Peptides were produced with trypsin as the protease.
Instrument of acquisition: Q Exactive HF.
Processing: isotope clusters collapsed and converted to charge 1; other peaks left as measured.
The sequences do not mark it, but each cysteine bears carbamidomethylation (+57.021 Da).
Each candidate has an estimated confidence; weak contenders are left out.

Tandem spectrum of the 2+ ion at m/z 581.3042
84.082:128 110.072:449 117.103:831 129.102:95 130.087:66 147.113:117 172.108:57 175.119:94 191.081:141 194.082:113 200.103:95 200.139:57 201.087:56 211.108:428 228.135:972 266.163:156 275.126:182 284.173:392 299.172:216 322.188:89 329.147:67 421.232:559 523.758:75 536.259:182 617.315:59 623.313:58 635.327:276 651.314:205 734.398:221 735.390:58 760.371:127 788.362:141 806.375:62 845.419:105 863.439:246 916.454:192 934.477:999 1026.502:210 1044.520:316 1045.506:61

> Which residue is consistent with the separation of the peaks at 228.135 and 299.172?
The distance between the peaks is 71.037, which fits the residue mass of alanine (A), 71.037.

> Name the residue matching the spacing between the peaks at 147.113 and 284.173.
The step is 137.060; histidine (H) has residue mass 137.059 and matches it.

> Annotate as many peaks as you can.
y(1)+ 147.113 | y(2)+ 284.173 | y(3)+ 421.232 | y(4)+ 536.259 | y(5)+ 635.327 | y(6)+ 734.398 | y(7)+ 863.439 | y(8)+ 934.477 | b(2)+ 228.135 | b(3)+ 299.172 | y(1)-H2O+ 129.102 | y(1)-NH3+ 130.087 | y(2)-H2O+ 266.163 | y(5)-H2O+ 617.315 | y(9)-H2O+ 1044.520 | y(9)-NH3+ 1045.506 | b(2)-NH3+ 211.108 | a(2)+ 200.139 | int. QA-CO 172.108 | int. QA 200.103 | int. AE 201.087 | int. HH 275.126 | int. QAE 329.147 | immonium K-NH3 84.082 | immonium H 110.072

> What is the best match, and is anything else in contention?
VQAEVVDHHK [0.99]

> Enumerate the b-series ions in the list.
b2 and b3.

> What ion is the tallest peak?
m/z 934.477: y(8)+, the last 8 residues (AEVVDHHK), charge 1+.